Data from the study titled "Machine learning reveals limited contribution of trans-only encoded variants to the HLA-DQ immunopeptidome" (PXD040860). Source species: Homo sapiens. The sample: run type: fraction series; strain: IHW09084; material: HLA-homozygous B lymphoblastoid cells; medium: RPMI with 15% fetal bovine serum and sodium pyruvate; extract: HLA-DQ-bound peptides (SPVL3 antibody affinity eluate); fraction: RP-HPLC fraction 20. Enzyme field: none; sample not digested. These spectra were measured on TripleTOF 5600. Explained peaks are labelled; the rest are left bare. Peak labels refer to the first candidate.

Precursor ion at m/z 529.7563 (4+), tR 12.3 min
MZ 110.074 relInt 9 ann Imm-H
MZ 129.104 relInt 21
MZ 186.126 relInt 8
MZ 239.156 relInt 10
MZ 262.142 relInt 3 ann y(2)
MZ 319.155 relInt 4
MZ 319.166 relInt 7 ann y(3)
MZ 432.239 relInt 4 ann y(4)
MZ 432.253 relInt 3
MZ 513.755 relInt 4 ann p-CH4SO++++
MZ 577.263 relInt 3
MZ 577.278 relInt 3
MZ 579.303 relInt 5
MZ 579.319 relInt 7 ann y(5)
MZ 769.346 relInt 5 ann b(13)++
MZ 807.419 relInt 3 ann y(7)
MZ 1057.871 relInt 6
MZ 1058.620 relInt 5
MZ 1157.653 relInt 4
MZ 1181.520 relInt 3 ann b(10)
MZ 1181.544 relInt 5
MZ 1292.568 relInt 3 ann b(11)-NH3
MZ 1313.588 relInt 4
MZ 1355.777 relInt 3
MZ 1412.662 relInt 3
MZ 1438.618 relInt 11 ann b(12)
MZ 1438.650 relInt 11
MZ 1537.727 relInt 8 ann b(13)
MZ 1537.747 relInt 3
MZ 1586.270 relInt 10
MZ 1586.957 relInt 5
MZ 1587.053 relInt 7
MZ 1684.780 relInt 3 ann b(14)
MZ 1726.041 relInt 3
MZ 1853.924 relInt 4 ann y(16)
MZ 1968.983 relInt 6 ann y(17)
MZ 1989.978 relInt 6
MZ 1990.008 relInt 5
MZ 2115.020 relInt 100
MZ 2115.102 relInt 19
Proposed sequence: M(ox)DGHLNRGFHQEVFLGKD [98%]
Mods: oxidation on M1
Chemical formula: C92H138N28O28S
Calculated monoisotopic mass: 2114.9956 Da
Error: +0.2 ppm
Explained intensity: 24%
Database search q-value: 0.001
Source protein: 45 kDa calcium-binding protein (SDF4, Q9BRK5)
Organism: Homo sapiens
Stretches of unproven order: G3-H10, K17-D18